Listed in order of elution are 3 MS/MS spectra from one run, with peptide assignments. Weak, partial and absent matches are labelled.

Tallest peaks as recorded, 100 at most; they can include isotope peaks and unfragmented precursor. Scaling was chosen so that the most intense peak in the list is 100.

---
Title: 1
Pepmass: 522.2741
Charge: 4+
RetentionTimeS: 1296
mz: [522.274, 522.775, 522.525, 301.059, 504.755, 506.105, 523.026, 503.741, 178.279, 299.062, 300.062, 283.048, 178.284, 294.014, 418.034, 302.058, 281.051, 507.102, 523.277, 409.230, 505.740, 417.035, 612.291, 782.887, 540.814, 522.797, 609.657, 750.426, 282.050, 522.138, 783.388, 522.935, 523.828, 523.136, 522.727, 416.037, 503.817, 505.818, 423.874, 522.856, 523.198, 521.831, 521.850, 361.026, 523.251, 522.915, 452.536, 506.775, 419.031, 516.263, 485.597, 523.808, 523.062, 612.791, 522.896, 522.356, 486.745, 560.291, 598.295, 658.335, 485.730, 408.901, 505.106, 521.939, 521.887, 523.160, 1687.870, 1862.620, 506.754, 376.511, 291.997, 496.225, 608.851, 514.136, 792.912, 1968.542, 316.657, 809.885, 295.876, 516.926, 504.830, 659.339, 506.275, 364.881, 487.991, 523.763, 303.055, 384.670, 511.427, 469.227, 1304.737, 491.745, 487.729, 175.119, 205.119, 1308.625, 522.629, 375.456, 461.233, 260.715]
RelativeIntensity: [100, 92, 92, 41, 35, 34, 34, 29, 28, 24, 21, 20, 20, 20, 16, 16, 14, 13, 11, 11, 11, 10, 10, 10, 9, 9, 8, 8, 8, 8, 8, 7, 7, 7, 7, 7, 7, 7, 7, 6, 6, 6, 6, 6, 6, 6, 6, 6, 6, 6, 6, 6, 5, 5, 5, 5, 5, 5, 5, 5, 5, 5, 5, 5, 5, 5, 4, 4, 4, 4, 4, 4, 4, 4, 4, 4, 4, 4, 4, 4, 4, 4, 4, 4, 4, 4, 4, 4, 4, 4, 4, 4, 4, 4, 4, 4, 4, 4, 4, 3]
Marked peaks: 175.12 -> y1 +R | 409.23 -> y3 +PH | 205.12 -> y3++ | 750.43 -> y6 +VEL | 485.60 -> y12+++ | 658.34 -> y16+++ | 316.66 -> b5++ | 612.29 -> b10++ | 782.89 -> b13++ +IVE | 506.28 -> parent-CH4SO++++ | 522.27 -> parent++++ | 522.53 -> parent++++ 13C | 522.78 -> parent++++ 13C2 | 612.79 -> b10++ 13C | 783.39 -> b13++ 13C
Best hit: LM[Oxidation]NKEPVEEHIVELPHR
How sure: strong
Modified residues: oxidation on M2; Calculated mass: 2085.0677 Da; Cleavages seen: 7 of 16; Species: Bacillus subtilis

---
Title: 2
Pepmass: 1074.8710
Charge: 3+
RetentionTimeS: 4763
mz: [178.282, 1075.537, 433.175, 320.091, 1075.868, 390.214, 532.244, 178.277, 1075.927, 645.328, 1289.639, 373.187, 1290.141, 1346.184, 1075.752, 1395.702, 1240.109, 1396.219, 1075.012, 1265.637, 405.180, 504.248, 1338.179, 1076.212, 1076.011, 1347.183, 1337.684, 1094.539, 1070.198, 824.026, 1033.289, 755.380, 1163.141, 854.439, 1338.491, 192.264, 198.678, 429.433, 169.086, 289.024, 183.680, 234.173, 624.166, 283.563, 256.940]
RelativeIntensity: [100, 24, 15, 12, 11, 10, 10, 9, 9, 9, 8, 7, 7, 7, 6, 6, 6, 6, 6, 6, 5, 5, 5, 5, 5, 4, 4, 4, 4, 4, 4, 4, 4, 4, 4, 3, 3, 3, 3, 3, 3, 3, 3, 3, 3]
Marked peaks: 1240.11 -> y22++ | 1289.64 -> y23++ +V | 1346.18 -> y24++ +I | 320.09 -> b3 +GM[Oxidation]D | 433.18 -> b4 +I | 532.24 -> b5 +V | 645.33 -> b6 +I | 1094.54 -> b20++ | 1337.68 -> y24-NH3++ | 405.18 -> a4 | 504.25 -> a5 | 373.19 -> PFQ internal | 1290.14 -> y23++ 13C | 1338.18 -> y24-NH3++ 13C
Best hit: GM[Oxidation]DIVIVTTANTDEEARELLTQVGMPFQK
How sure: weak

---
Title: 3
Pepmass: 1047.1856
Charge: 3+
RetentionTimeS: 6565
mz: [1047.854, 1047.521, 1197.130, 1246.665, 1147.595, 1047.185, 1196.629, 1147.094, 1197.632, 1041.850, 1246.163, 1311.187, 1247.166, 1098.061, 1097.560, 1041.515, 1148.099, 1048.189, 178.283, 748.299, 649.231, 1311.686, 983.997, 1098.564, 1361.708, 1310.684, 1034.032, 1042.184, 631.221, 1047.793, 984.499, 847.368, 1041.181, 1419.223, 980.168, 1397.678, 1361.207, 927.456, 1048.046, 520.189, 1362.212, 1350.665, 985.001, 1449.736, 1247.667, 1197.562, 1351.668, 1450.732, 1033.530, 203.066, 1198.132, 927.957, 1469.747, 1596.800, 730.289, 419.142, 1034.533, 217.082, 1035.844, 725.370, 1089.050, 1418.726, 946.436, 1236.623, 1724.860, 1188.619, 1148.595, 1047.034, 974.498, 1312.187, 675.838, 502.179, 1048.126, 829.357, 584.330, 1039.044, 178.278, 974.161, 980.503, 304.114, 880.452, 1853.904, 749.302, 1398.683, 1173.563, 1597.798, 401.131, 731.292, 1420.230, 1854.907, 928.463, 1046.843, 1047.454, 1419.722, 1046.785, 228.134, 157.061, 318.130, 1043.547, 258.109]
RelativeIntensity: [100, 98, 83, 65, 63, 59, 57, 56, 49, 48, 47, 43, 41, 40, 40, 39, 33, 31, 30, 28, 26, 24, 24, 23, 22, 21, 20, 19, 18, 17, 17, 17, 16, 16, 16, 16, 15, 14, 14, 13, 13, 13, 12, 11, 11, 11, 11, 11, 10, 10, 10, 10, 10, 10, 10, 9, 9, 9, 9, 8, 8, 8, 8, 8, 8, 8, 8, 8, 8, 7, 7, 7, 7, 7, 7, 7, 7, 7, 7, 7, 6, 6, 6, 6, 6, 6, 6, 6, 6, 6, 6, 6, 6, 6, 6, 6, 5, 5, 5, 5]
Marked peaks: 880.45 -> y7 | 1236.62 -> y11 | 1350.67 -> y12 +N | 675.84 -> y12++ | 1449.74 -> y13 +V | 725.37 -> y13++ | 1596.80 -> y14 +F | 1724.86 -> y15 +Q | 1853.90 -> y16 +E | 927.46 -> y16++ | 984.00 -> y17++ +I | 1033.53 -> y18++ +V | 1097.56 -> y19++ +Q | 1147.09 -> y20++ +V | 1196.63 -> y21++ +V | 1246.16 -> y22++ +V | 1310.68 -> y23++ +E | 1361.21 -> y24++ +T | 1418.73 -> y25++ +D | 203.07 -> b2 +SD | 304.11 -> b3 +T | 419.14 -> b4 +D | 520.19 -> b5 +T | 649.23 -> b6 +E | 748.30 -> b7 +V | 847.37 -> b8 +V | 946.44 -> b9 +V | 1173.56 -> b11 +QV | 1089.05 -> y19-NH3++ | 401.13 -> b4-H2O | 502.18 -> b5-H2O | 631.22 -> b6-H2O | 730.29 -> b7-H2O | 829.36 -> b8-H2O | 1397.68 -> b13-H2O | 1041.18 -> parent-H2O+++ | 1041.52 -> parent-NH3+++ | 1047.19 -> parent+++ | 217.08 -> DT internal | 228.13 -> VQ internal | 258.11 -> EQ internal | 318.13 -> TDT internal | 731.29 -> b7-H2O 13C | 749.30 -> b7 13C | 927.96 -> y16++ 13C | 928.46 -> y16++ 13C2 | 984.50 -> y17++ 13C | 985.00 -> y17++ 13C2 | 1034.03 -> y18++ 13C | 1034.53 -> y18++ 13C2 | 1041.85 -> parent-NH3+++ 13C | 1042.18 -> parent-NH3+++ 13C2 | 1047.52 -> parent+++ 13C | 1047.85 -> parent+++ 13C2 | 1048.19 -> parent+++ 13C3 | 1098.06 -> y19++ 13C | 1098.56 -> y19++ 13C2 | 1147.60 -> y20++ 13C | 1148.10 -> y20++ 13C2 | 1148.60 -> y20++ 13C3 | 1197.13 -> y21++ 13C | 1197.63 -> y21++ 13C2 | 1198.13 -> y21++ 13C3 | 1246.67 -> y22++ 13C | 1247.17 -> y22++ 13C2 | 1247.67 -> y22++ 13C3 | 1311.19 -> y23++ 13C | 1311.69 -> y23++ 13C2 | 1312.19 -> y23++ 13C3 | 1351.67 -> y12 13C | 1361.71 -> y24++ 13C | 1362.21 -> y24++ 13C2 | 1398.68 -> b13-H2O 13C | 1419.22 -> y25++ 13C | 1419.72 -> y25++ 13C2 | 1420.23 -> y25++ 13C3 | 1450.73 -> y13 13C | 1597.80 -> y14 13C | 1854.91 -> y16 13C
Best hit: SDTDTEVVVQVIEQFVNGGLETEEAFRK
How sure: very strong
Modified residues: none; Calculated mass: 3138.5357 Da; Cleavages seen: 17 of 27; Species: Bacillus subtilis

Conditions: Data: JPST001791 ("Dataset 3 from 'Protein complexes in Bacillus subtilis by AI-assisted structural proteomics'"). The sample analysed here came from Bacillus subtilis subsp. subtilis str. 168. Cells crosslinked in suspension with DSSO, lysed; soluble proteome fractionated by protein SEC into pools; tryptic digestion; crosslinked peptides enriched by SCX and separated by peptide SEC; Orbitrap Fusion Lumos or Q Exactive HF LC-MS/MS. Sample conditions: strain: 168; material: cells, soluble proteome; treatment: in-cell crosslinking with DSSO; extract: crosslinked peptides enriched by cation exchange and size exclusion chromatography. Cleaved with trypsin. Tandem mass spectra were obtained on Orbitrap Fusion Lumos.